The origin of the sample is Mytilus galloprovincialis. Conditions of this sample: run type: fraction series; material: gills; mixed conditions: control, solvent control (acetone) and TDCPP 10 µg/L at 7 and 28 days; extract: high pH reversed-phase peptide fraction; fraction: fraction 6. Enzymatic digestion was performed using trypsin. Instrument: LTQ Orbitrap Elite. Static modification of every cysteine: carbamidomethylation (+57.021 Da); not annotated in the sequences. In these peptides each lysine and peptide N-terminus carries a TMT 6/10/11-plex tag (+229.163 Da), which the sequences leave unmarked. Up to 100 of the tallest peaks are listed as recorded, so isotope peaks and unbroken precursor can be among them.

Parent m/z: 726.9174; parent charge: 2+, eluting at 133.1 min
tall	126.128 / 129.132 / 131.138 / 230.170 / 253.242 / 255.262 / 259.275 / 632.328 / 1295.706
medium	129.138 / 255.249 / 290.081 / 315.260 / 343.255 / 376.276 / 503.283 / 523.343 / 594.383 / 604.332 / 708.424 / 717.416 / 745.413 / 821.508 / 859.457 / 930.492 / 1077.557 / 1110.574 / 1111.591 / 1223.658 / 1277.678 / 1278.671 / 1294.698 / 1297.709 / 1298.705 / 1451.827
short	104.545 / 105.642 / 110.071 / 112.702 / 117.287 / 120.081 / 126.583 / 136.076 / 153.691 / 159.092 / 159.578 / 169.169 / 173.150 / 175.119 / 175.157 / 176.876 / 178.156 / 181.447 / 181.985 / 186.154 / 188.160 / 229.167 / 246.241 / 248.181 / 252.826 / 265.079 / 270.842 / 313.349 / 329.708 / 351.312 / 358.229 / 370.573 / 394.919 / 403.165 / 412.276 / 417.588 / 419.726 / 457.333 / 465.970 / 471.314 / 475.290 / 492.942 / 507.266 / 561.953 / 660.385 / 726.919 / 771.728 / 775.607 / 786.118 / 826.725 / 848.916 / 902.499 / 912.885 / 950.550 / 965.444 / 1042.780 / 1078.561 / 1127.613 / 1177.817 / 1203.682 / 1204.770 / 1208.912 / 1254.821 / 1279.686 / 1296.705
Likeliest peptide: LCEINAFK
Confidence: high
Modified residues: only the fixed ones | Molecular formula: C60[13C]8H111N13[15N]2O17S | Precursor error: -0.7 ppm | Bond coverage: 7 of 7 | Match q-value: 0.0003
What each peak is: 120.081: immonium F, 126.128: tag reporter, 129.132: tag reporter, 129.138: tag reporter, 131.138: tag reporter, 230.170: whole tag, 315.260: a1, 343.255: b1, 376.276: y1, 403.165: int(CEI), 475.290: a2, 503.283: b2, 523.343: y2, 594.383: y3, 604.332: a3, 632.328: b3, 708.424: y4, 717.416: a4, 726.919: prec++, 745.413: b4, 821.508: y5, 859.457: b5, 902.499: a6, 930.492: b6, 950.550: y6, 1077.557: b7, 1078.561: b7 M+1, 1110.574: y7